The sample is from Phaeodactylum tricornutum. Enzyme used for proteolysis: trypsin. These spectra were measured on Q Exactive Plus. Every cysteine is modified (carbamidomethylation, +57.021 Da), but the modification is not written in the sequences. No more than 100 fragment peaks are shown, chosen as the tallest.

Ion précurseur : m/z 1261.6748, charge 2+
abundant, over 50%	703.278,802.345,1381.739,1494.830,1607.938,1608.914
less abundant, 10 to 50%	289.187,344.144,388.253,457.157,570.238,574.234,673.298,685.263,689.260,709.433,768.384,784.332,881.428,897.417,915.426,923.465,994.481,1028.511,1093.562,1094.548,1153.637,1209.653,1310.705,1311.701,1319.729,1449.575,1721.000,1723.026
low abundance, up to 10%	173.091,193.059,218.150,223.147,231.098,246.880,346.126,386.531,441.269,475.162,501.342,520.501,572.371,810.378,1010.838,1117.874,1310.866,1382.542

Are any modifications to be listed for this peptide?
Nope.

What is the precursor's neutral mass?
Take the m/z, subtract 1.00728, multiply what remains by 2, and you get 2521.335 Da.

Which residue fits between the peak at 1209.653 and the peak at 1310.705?
Measured gap 101.052 versus residue mass 101.048: a match to threonine (T).

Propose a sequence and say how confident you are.
ETEDLDVIIIATGSEVQHALVAAK, 0.99

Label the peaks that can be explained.
1381.739: y14 | 1494.830: y15 | 802.345: b7 | 1607.938: y16 | 703.278: b6 | 784.332: b7-H2O | 289.187: y3 | 915.426: b8 | 1311.701: y13 M+1 | 1721.000: y17 | 1310.705: y13 | 897.417: b8-H2O | 1209.653: y12 | 685.263: b6-H2O | 570.238: b5-H2O | 344.144: internal-DLD | 388.253: y4 | 709.433: y7 | 457.157: b4-H2O | 1028.511: b9 | 572.371: y6 | 441.269: internal-LDVI | 501.342: y5 | 231.098: b2 | 475.162: b4 | 218.150: y2 | 346.126: internal-TED | 173.091: internal-AT

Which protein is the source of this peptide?
Transketolase (PTTT1_LOCUS46362, A0A8J9SVE5), residues 569 to 592 (other genes whose proteins hold it: 1).